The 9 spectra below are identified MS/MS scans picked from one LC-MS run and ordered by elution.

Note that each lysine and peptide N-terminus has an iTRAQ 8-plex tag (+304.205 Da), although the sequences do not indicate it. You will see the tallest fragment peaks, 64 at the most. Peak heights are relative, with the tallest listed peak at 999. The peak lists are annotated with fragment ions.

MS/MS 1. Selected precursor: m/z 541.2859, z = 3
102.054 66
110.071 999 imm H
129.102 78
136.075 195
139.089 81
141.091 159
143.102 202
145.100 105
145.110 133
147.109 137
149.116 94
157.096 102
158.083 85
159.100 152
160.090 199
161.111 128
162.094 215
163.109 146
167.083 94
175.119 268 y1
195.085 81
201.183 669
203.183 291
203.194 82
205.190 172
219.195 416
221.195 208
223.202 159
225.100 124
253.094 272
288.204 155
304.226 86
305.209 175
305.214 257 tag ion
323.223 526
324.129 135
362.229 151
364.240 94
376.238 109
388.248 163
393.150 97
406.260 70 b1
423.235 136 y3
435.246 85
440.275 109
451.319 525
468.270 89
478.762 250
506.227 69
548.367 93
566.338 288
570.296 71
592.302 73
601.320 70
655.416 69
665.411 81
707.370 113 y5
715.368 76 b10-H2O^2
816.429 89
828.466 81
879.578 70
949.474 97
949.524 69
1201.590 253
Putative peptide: THSADVFHTFR (confidence 0.95)
Matched intensity: 17%
Source protein: Prostacyclin synthase (PTGIS, A0ABI7XVQ9)
Neutral mass: 1620.836 Da

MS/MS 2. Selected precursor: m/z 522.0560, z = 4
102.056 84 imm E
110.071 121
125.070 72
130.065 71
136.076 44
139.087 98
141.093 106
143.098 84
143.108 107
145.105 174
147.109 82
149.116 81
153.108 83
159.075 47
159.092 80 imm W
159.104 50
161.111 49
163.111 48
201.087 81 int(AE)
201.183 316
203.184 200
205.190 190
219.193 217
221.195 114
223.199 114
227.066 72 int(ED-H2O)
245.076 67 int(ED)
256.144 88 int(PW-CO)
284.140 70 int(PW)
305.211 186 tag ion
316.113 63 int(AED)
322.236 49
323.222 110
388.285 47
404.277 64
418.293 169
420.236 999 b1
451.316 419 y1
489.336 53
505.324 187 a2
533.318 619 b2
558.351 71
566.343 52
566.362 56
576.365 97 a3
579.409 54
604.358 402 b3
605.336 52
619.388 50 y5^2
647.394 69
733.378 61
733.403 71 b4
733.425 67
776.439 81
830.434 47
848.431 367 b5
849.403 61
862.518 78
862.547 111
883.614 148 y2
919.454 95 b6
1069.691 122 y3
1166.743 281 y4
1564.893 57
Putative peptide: DLAEDAPWKK (confidence 0.99)
Matched intensity: 55%
Neutral mass: 2084.195 Da

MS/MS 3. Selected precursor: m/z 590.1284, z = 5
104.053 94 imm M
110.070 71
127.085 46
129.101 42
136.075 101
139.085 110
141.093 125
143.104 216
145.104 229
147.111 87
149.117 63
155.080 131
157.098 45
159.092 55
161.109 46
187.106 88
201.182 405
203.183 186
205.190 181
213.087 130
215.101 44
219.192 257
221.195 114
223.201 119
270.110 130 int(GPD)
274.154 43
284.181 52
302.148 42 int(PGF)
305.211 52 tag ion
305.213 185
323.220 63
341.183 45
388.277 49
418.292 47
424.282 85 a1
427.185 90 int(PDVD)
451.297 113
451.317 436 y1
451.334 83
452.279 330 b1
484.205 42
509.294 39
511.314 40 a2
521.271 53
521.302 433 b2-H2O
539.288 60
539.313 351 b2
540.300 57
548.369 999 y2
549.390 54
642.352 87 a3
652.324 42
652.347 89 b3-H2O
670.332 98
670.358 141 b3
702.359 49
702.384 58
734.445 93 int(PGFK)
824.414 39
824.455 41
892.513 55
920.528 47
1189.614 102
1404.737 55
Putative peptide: FSMPGFKGEGPDVDVNLPK (confidence 0.90)
Matched intensity: 44%
Source protein: AHNAK nucleoprotein (AHNAK, A0ABI8ARF9)
Neutral mass: 2945.606 Da

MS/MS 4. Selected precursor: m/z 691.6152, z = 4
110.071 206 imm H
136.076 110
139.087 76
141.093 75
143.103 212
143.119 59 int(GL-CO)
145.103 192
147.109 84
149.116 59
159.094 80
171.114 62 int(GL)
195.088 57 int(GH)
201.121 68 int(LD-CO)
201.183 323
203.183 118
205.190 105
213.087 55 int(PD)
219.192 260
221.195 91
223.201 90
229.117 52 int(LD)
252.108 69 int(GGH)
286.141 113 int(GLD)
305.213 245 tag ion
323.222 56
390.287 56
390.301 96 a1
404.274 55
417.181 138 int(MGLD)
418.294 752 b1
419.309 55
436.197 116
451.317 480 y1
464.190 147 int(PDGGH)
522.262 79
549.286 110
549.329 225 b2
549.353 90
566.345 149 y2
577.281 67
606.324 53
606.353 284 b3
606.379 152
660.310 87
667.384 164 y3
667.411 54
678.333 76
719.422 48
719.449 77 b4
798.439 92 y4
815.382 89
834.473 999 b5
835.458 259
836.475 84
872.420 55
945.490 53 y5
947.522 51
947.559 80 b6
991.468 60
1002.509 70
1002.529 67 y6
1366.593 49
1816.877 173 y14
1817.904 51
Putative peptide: IMGLDLPDGGHLTHGFMTDK (confidence 0.99)
Matched intensity: 57%
Source protein: Serine hydroxymethyltransferase (SHMT1, A0ABI7XTY9)
Neutral mass: 2762.432 Da

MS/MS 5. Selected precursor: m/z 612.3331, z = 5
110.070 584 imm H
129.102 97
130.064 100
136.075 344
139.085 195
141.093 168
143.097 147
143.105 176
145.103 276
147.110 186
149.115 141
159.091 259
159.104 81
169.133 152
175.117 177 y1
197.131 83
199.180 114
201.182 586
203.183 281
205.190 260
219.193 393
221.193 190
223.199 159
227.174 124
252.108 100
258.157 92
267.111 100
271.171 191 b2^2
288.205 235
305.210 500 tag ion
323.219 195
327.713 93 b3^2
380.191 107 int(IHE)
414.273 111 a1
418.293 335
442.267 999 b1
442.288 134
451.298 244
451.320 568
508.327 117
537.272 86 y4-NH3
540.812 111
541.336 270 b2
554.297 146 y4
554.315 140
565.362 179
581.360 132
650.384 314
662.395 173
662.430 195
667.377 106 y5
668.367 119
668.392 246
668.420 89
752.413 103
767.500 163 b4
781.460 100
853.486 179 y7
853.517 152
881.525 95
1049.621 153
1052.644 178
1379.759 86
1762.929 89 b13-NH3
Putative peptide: HVIILMTDGLHNMGGDPVSVIHEIR (confidence 0.90)
Matched intensity: 29%
Source protein: Complement factor B (CFB, A0ABI7YSR0)
Neutral mass: 3056.629 Da

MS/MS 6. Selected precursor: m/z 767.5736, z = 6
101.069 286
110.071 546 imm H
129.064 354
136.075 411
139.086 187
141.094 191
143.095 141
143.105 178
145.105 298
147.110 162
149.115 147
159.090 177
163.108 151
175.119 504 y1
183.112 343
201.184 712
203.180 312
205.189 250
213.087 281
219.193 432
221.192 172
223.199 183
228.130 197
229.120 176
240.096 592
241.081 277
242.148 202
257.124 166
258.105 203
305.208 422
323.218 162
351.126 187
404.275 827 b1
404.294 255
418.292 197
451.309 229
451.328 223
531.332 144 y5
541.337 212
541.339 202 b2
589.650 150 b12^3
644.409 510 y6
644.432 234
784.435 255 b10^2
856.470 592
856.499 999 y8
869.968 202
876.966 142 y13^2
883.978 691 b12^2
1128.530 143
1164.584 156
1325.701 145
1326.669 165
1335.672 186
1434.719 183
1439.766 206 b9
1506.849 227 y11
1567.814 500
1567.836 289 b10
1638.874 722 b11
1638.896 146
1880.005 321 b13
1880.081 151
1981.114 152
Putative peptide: VHEEEIRELQAQLQEQQVQVEMDMSKPDLTAALR (confidence 0.90)
Matched intensity: 36%
Source protein: Desmin (DES, A0ABI7XZW9)
Neutral mass: 4599.398 Da

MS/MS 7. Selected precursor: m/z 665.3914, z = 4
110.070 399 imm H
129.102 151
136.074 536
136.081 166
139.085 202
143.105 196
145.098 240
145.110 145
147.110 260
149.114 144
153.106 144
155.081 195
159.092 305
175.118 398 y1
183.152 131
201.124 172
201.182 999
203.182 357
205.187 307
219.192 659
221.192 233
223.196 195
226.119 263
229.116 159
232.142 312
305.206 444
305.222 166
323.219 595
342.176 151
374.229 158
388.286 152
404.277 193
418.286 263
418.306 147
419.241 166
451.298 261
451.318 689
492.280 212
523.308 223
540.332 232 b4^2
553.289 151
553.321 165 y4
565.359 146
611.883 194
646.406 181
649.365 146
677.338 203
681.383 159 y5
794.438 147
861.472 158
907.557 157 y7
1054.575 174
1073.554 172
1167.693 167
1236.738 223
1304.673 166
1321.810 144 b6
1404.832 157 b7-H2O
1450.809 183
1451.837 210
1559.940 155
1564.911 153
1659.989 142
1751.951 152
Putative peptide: NKLDLETLTDILQHQIR (confidence 0.90)
Matched intensity: 12%
Neutral mass: 2657.536 Da

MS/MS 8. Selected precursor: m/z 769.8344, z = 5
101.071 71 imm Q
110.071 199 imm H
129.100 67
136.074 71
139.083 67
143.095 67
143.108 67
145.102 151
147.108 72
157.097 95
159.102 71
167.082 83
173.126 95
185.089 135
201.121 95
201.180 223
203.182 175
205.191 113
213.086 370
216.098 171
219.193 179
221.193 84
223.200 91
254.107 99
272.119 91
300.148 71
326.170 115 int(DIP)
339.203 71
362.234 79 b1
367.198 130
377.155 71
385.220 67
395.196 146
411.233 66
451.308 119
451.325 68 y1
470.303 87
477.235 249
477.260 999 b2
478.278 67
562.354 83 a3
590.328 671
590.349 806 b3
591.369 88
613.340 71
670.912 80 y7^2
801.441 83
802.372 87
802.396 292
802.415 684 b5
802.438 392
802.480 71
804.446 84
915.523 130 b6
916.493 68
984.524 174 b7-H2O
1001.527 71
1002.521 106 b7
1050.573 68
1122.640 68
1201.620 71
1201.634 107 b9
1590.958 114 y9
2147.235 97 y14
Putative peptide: GDIPDLSQAPSSLLDALEQHLASLEGKK (confidence 0.90)
Matched intensity: 39%
Source protein: ENTH domain-containing protein (PICALM, A0ABI7YYW7)
Neutral mass: 3844.136 Da

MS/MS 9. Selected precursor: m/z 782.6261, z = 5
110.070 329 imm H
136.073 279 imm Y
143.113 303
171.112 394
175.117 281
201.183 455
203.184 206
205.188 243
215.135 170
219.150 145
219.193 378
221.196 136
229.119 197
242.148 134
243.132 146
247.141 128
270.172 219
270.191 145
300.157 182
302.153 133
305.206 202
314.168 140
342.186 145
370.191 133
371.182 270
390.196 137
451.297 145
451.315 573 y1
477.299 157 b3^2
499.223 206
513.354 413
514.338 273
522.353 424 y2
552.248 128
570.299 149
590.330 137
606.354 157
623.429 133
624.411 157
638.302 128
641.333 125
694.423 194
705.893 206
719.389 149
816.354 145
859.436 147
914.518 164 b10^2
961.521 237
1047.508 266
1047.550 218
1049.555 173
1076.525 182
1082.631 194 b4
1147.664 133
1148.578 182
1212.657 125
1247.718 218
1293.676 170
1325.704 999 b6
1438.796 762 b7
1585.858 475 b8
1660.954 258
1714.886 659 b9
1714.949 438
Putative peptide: KSEEENLFEIITADEVHYFLQAATAK (confidence 0.90)
Matched intensity: 32%
Source protein: Pleckstrin (PLEK, A0ABI7Z0C4)
Neutral mass: 3908.094 Da

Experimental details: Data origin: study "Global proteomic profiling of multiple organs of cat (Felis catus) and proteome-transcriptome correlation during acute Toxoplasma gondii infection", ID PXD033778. Sample source (organism): Felis catus. Sample details: time: 7 days post-infection. Protease used: trypsin. Data were collected on TripleTOF 5600.